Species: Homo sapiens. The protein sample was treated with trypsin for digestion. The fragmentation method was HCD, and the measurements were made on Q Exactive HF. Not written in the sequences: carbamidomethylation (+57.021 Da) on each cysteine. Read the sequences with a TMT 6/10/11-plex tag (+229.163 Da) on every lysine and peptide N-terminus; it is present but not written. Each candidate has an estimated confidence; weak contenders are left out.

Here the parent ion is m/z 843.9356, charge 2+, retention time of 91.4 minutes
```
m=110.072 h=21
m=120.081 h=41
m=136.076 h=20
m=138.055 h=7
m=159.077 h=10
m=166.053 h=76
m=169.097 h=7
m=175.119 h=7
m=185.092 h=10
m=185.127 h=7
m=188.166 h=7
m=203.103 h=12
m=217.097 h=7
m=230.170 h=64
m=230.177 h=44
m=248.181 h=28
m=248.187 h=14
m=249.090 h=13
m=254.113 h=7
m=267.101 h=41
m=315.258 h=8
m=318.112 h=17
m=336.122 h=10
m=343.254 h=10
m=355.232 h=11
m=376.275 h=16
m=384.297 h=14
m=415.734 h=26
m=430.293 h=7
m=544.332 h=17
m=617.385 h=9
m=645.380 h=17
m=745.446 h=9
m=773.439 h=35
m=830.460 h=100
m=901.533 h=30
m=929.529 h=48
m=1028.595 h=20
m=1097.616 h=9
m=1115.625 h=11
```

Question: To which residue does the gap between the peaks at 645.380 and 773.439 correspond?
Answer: Gap of 128.059 observed, consistent with residue mass 128.059 for glutamine (Q).

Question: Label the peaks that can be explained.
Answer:
- 120.081: imm(F)
- 159.077: internal SA
- 166.053: y1
- 203.103: y2-CH4SO
- 230.170: intact tag
- 249.090: y2-H2O
- 267.101: y2
- 315.258: a1
- 336.122: y3-H2O
- 343.254: b1
- 430.293: b2
- 544.332: b3
- 617.385: a4
- 645.380: b4
- 745.446: a5
- 773.439: b5
- 830.460: b6
- 901.533: a7
- 929.529: b7
- 1028.595: b8
- 1097.616: b9-H2O
- 1115.625: b9

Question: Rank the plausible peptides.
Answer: LSNTQGVVSAFSTM[+15.9949] - 99%

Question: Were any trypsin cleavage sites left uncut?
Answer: No.

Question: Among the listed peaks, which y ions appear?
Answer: y1 and y2.